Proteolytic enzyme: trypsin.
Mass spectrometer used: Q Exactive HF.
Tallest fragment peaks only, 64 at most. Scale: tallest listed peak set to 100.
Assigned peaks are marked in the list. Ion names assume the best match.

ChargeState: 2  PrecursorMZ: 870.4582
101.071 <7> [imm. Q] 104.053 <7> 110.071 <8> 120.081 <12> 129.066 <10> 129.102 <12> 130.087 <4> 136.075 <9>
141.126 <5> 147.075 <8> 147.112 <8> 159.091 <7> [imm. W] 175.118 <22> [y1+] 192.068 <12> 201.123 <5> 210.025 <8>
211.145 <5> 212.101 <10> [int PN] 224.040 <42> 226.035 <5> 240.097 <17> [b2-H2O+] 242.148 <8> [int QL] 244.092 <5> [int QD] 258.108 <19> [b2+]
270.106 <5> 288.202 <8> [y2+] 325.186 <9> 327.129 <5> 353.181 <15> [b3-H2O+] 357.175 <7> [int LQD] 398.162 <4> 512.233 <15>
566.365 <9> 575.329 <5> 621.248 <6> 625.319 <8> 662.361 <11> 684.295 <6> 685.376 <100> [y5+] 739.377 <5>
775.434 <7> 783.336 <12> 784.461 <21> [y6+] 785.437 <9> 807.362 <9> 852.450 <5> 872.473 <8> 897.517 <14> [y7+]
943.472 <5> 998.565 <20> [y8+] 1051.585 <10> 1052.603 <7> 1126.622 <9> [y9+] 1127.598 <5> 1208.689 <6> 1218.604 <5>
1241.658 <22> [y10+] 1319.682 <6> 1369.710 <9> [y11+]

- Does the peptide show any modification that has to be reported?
  No modifications to list.

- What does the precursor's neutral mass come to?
  First m/z − 1.00728, then × 2: 1738.902 Da.

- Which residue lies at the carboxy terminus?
  Arginine, written R.

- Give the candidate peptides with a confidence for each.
  EQLQDQTLVPNWLR
P(correct): 99%